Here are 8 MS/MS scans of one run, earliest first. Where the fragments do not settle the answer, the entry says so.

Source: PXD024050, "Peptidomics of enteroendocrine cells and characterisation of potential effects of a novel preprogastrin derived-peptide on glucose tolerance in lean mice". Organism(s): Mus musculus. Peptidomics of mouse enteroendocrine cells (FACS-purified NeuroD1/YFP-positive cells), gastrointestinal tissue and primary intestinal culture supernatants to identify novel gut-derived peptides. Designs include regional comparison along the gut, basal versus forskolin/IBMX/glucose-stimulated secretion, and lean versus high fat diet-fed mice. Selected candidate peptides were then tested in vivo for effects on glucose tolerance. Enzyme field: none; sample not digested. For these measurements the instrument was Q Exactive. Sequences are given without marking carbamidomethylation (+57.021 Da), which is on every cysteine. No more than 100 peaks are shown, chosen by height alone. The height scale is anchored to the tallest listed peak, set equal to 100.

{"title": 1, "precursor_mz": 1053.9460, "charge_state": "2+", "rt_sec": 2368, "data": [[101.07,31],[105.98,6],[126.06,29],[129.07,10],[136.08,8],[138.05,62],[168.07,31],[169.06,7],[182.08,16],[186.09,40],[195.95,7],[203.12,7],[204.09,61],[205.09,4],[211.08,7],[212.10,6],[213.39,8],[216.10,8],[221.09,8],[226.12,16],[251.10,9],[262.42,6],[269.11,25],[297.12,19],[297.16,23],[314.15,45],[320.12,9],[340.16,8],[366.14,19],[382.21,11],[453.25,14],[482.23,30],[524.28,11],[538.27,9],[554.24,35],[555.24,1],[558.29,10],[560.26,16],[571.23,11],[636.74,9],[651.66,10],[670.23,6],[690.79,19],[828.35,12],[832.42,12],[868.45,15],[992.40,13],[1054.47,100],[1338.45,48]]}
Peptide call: GQQPAPSSTSGSYGGSSQSSSY
Match probability: 90%
Cleavages seen: 6 of 21
Stretches of unproven order: G1-Q2, P4-A5, P6-S17, Q18-S20
Fragment assignments: 101.07 imm. Q; 136.08 imm. Y; 169.06 b(2)-NH3; 182.08 y(1); 186.09 b(2); 251.10 y(2)-H2O; 269.11 y(2); 297.12 b(3)-NH3; 297.16 internal-QPA; 314.15 b(3); 482.23 b(5); 571.23 y(5)

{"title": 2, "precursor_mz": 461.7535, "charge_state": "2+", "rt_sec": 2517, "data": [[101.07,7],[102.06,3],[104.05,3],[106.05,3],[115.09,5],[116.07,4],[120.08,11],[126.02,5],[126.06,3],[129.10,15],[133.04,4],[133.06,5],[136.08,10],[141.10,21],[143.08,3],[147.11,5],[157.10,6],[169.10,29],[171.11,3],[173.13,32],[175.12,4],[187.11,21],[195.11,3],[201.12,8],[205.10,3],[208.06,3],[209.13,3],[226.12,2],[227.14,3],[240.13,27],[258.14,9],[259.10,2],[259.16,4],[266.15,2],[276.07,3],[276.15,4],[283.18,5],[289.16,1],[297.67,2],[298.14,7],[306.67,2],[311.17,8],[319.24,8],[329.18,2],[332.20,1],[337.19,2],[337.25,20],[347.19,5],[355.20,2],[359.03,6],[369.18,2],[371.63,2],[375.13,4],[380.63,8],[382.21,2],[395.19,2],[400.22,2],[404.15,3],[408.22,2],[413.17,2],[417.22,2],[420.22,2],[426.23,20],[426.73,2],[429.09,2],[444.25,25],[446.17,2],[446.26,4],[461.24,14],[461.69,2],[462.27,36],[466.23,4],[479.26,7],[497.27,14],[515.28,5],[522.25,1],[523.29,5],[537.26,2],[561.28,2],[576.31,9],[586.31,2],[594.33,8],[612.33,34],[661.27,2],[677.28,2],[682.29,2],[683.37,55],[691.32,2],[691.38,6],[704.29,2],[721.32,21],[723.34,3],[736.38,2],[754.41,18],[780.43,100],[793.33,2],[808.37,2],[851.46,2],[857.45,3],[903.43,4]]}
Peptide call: APAAPAPAEK
Match probability: 85%
Alternatives: APAAAPPAEK (prob. 15%)
Cleavages seen: 9 of 9
Taxon: Mus musculus
Stretches of unproven order: none
Fragment assignments for the first candidate: 102.06 imm. E; 115.09 internal-AA-CO; 129.10 y(1)-H2O; 141.10 a(2); 143.08 internal-AA; 147.11 y(1); 169.10 b(2); 240.13 b(3); 258.14 y(5)++; 266.15 internal-PAP; 276.15 y(2); 283.18 a(4); 297.67 y(6)-H2O++; 298.14 internal-PAE; 306.67 y(6)++; 311.17 b(4); 329.18 y(3)-H2O; 337.19 internal-PAAP; 347.19 y(3); 369.18 internal-APAE; 408.22 b(5); 426.23 y(9)++; 426.73 y(9)++ 13C; 444.25 y(4); 466.23 internal-PAPAE; 479.26 b(6); 497.27 y(5)-H2O; 515.28 y(5); 576.31 b(7); 594.33 y(6)-H2O; 612.33 y(6); 683.37 y(7); 754.41 y(8); 851.46 y(9)

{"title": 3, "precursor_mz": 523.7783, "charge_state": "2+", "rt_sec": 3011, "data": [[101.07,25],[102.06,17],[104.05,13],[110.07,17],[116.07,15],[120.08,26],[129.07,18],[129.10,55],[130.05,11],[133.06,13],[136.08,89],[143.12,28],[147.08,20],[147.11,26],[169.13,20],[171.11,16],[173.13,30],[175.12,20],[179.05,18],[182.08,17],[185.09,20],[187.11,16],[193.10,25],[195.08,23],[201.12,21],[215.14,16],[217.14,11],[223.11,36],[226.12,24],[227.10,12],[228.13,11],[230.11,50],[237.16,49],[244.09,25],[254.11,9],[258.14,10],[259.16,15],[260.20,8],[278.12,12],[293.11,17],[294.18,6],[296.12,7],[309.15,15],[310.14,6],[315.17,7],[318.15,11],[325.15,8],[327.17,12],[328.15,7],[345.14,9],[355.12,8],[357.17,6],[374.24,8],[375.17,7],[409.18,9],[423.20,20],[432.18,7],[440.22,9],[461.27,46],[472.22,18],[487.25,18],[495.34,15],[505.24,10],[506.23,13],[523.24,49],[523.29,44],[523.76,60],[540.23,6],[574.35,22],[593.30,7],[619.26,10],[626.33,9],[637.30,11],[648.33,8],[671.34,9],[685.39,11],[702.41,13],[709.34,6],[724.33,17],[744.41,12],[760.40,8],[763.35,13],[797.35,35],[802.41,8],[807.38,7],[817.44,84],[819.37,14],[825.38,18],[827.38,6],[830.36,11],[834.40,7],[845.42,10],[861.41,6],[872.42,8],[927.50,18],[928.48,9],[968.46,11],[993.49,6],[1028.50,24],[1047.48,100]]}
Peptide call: TQDQISNIK
Match probability: 99%
Cleavages seen: 7 of 8
Taxon: Mus musculus
Stretches of unproven order: T1-Q2
Fragment assignments: 101.07 imm. Q; 129.10 y(1)-H2O; 147.11 y(1); 230.11 b(2); 260.20 y(2); 345.14 b(3); 374.24 y(3); 461.27 y(4); 574.35 y(5); 685.39 y(6)-NH3; 702.41 y(6); 817.44 y(7); 927.50 y(8)-H2O; 928.48 y(8)-NH3

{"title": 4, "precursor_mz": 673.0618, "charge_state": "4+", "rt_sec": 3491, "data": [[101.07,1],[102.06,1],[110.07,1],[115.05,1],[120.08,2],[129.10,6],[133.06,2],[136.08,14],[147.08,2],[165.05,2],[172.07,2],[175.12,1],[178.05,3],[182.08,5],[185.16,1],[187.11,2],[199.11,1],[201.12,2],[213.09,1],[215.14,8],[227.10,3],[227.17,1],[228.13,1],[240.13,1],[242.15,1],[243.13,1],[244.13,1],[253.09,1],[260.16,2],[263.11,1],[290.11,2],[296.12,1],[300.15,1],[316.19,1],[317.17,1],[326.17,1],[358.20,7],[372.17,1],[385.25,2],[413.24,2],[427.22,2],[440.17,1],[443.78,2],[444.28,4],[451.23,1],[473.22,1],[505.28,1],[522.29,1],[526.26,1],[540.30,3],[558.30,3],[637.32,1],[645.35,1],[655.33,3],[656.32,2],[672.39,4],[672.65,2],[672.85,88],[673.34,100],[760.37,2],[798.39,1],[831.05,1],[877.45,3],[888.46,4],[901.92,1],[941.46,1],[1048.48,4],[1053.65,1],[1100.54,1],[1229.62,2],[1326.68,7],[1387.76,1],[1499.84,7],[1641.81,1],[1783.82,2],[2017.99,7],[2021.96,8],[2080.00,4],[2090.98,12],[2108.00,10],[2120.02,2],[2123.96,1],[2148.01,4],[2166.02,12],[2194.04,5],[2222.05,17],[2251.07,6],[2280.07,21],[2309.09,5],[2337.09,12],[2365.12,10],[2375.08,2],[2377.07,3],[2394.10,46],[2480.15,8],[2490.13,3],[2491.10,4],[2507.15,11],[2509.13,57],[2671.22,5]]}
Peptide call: no peptide assigned

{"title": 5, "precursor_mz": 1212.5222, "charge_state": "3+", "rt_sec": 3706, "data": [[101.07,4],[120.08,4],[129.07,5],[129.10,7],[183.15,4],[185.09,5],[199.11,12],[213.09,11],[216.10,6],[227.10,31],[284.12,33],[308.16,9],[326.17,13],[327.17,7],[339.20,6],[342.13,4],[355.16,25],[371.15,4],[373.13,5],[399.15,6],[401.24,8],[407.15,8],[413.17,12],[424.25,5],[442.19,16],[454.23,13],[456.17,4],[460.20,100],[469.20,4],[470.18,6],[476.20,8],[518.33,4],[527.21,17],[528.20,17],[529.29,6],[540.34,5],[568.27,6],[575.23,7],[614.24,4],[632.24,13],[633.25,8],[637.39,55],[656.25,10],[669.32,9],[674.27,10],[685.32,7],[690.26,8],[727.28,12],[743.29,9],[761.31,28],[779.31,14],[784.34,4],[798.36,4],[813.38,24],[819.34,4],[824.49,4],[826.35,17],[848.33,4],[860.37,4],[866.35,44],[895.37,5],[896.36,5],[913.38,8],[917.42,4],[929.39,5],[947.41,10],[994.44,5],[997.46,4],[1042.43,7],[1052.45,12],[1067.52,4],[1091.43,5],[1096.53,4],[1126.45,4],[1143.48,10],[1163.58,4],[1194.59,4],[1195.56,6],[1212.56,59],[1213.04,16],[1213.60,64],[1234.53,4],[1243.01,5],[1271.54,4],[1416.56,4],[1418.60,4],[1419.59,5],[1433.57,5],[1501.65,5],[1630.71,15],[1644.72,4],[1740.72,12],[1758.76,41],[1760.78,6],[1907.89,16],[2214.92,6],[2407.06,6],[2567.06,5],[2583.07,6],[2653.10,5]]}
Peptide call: none found

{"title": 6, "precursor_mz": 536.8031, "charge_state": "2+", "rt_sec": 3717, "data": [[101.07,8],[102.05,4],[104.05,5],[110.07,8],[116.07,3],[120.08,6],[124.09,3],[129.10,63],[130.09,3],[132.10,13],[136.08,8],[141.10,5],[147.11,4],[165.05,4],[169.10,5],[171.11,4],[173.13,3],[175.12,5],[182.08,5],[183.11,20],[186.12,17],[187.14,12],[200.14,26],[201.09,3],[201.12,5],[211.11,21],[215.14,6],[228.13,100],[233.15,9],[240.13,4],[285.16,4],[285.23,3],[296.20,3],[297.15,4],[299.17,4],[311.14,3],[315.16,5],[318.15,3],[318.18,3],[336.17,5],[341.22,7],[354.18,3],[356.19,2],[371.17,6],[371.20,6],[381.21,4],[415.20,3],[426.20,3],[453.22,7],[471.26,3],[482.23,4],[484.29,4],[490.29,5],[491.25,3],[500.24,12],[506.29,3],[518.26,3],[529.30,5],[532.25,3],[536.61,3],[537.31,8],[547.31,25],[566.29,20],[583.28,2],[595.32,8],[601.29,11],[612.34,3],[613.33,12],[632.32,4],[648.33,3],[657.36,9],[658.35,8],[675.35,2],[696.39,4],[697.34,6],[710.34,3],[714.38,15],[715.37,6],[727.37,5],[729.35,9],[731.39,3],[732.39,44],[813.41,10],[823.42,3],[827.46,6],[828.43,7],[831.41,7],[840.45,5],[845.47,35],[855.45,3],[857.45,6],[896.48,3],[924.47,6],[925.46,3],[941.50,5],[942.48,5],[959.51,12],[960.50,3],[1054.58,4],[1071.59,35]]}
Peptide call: INLGQGKETL
Match probability: 99%
Cleavages seen: 7 of 9
Taxon: Mus musculus
Stretches of unproven order: G4-Q5, K7-E8
Fragment assignments: 102.05 imm. E; 132.10 y(1); 171.11 internal-LG; 186.12 internal-GK; 200.14 a(2); 211.11 b(2)-NH3; 215.14 y(2)-H2O; 228.13 b(2); 233.15 y(2); 285.16 internal-NLG; 297.15 internal-GKE-H2O; 299.17 internal-LGQ; 315.16 internal-GKE; 341.22 b(3); 356.19 internal-LGQG; 371.20 internal-GQGK; 381.21 b(4)-NH3; 471.26 b(9)++; 490.29 y(4); 529.30 y(5)-H2O; 547.31 y(5); 566.29 b(6)-NH3; 657.36 y(6)-H2O; 714.38 y(7)-H2O; 732.39 y(7); 823.42 b(8)-NH3; 827.46 y(8)-H2O; 840.45 b(8); 845.47 y(8); 924.47 b(9)-NH3; 941.50 b(9); 942.48 y(9)-NH3; 959.51 y(9)

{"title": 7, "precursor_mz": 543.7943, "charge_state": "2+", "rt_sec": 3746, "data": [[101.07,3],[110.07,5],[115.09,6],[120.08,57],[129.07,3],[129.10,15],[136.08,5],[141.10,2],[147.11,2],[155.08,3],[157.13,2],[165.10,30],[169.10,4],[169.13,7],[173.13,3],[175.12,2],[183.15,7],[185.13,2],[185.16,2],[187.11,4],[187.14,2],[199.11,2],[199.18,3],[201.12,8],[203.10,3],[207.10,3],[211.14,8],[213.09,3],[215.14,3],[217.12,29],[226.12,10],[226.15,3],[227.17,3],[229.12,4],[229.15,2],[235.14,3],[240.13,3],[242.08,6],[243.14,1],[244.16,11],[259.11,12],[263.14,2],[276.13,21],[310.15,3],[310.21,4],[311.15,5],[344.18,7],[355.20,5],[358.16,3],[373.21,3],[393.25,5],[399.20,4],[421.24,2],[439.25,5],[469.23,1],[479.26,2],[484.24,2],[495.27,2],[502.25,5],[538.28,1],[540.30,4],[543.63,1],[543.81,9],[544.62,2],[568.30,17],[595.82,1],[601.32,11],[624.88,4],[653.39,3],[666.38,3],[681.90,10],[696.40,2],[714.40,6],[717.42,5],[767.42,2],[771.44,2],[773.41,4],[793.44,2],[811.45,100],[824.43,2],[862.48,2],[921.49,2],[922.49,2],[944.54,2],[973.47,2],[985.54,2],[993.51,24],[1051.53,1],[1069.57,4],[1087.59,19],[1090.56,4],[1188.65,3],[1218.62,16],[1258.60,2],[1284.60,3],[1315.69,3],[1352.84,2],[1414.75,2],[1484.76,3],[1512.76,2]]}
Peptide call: FQPLVEEPK
Match probability: 99%
Cleavages seen: 7 of 8
Taxon: Mus musculus
Stretches of unproven order: F1-Q2
Fragment assignments: 101.07 imm. Q; 120.08 imm. F; 129.10 y(1)-H2O; 147.11 y(1); 226.15 y(2)-H2O; 244.16 y(2); 259.11 b(2)-NH3; 276.13 b(2); 310.21 internal-PLV; 355.20 y(3)-H2O; 358.16 internal-VEE; 373.21 y(3); 439.25 internal-PLVE; 484.24 y(4)-H2O; 502.25 y(4); 568.30 internal-PLVEE; 601.32 y(5); 714.40 y(6); 793.44 y(7)-H2O; 811.45 y(7)

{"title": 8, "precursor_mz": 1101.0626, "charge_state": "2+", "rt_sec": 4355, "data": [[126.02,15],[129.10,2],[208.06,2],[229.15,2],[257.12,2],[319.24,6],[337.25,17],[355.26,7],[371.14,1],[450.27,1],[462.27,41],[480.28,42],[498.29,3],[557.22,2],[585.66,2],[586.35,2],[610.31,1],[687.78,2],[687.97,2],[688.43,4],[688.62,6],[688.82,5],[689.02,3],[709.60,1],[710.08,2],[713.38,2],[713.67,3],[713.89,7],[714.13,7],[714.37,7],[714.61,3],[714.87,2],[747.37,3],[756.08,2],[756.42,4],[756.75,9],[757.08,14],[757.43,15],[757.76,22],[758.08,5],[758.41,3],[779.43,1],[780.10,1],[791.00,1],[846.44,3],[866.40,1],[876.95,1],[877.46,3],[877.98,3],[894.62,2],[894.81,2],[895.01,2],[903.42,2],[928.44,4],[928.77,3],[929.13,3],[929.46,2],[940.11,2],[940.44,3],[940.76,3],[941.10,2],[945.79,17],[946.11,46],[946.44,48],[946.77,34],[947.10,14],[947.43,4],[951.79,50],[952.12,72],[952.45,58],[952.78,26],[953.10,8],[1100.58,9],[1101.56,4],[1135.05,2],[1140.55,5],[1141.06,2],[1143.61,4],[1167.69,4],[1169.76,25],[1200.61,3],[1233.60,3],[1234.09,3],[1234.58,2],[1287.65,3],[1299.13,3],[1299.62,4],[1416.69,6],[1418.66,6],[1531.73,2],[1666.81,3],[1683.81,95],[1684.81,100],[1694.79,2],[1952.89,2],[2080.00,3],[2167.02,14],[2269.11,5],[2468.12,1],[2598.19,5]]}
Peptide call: none found